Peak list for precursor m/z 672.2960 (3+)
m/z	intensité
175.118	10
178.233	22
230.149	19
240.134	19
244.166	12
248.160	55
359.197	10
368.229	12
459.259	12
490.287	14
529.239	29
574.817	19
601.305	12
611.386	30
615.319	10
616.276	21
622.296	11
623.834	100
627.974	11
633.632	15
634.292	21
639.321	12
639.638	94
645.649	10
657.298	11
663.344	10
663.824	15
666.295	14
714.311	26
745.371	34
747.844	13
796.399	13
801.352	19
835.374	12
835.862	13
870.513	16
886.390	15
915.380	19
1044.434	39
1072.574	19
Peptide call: RQEDSGQNEKAS[+79.9663]DLETK (prob. 99%)
Mass error: +1.0 ppm
Bond coverage: 8 of 16
Protein: Coilin (Coil, Q5SU73)
Protein positions: 135-151
Organism: Mus musculus
Observed mass: 2013.866 Da
Residues the ladder does not order: R1-D4, G6-Q7, K10-A11, S12-D13, L14-E15, T16-K17
Identified fragments: 230.149 [y2-H2O], 248.160 [y2], 359.197 [y3-H2O], 490.287 [y4], 529.239 [b4], 616.276 [b5], 622.296 [b11++], 639.638 [p-H3PO4+++], 666.295 [p-H2O+++], 714.311 [b13-H3PO4++], 745.371 [y7-H3PO4], 801.352 [b7], 835.374 [b15-H3PO4++], 915.380 [b8], 1044.434 [b9]

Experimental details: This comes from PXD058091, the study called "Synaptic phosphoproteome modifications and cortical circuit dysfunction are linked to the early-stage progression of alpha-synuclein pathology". organism=Mus musculus. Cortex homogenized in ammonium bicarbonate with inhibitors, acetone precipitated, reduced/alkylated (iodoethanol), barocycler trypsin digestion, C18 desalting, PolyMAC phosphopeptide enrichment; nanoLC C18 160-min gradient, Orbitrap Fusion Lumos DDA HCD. Recorded for this sample: strain: C57; material: sensorimotor cortex homogenate; treatment: monomeric alpha-synuclein (control); time: 3 months post-injection; extract: phosphopeptide enrichment (PolyMAC). Protein digestion was performed with trypsin. Mass spectrometer Orbitrap Fusion Lumos, fragmentation HCD.